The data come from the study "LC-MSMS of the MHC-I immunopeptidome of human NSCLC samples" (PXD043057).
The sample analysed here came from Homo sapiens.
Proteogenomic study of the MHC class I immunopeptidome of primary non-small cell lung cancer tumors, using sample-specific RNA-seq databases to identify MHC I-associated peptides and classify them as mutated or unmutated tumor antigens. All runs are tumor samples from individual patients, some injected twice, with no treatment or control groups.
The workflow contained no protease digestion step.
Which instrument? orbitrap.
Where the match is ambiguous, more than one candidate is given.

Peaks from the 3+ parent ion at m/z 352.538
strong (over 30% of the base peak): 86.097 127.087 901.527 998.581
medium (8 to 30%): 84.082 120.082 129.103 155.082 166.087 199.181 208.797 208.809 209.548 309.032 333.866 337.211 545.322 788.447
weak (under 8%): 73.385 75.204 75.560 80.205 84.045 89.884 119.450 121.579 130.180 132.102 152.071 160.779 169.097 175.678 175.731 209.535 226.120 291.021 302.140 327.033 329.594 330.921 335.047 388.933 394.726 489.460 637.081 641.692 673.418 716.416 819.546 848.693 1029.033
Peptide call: GPLDKWRAL
Conf.: 99%
Modifications: none; Intensity explained: 57%; Source protein: Large ribosomal subunit protein uL16 (RPL10, P27635); Species: Homo sapiens
Fragment assignments: 84.082 = immonium K-NH3, 86.097 = immonium L/I, 127.087 = a_2, 132.102 = y_1, 155.082 = b_2, 337.211 = y_5^2+, 394.726 = y_6^2+, 545.322 = y_4, 673.418 = y_5, 788.447 = y_6, 901.527 = y_7, 998.581 = y_8